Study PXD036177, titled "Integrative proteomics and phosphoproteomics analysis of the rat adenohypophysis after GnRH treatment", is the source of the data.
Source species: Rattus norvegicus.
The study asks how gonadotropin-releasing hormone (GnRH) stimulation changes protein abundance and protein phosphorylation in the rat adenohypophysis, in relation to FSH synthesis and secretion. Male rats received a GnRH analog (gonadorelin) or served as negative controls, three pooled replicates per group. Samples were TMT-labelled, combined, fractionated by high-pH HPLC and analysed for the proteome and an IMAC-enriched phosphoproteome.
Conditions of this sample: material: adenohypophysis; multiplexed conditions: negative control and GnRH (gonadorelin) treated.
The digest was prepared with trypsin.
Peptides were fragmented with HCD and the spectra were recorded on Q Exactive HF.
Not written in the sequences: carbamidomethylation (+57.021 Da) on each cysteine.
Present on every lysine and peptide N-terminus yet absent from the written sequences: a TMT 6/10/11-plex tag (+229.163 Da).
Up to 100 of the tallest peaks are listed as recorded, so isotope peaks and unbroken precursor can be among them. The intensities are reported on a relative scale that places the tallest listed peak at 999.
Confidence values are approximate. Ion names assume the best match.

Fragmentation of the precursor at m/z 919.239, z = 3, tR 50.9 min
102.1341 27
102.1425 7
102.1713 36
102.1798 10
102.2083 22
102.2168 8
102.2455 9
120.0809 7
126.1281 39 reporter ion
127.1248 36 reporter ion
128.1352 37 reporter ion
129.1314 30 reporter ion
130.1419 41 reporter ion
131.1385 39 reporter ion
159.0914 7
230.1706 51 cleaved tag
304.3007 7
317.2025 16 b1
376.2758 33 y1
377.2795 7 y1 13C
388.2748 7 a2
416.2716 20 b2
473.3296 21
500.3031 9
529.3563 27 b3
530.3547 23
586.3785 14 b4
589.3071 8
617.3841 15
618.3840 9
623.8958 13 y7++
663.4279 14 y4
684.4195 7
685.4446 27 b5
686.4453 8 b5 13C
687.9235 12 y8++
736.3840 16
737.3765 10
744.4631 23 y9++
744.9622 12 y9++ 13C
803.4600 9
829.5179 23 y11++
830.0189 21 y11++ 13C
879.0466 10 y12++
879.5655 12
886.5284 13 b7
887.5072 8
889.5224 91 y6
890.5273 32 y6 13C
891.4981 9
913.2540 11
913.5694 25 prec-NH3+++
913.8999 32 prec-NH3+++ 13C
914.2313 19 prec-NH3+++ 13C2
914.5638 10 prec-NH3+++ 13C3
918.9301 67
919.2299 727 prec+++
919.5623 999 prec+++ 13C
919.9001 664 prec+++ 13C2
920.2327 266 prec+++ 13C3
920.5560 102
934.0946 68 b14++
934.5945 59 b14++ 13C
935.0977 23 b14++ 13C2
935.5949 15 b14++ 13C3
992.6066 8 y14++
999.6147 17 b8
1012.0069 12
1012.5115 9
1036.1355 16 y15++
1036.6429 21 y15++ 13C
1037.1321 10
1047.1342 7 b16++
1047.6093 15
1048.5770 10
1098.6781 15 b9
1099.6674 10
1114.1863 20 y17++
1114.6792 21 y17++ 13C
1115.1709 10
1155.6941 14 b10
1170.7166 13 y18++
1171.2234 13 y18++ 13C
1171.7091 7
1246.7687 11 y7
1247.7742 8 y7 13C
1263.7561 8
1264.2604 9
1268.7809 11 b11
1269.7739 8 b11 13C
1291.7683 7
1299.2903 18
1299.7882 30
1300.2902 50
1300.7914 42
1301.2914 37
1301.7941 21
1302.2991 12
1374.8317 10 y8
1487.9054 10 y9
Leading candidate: SVLGVSNLVGILQKPESSLK 99%
Bonds covered: 16 of 19 | Species: Rattus norvegicus | Residues the ladder does not order: P15-E16, S17-L19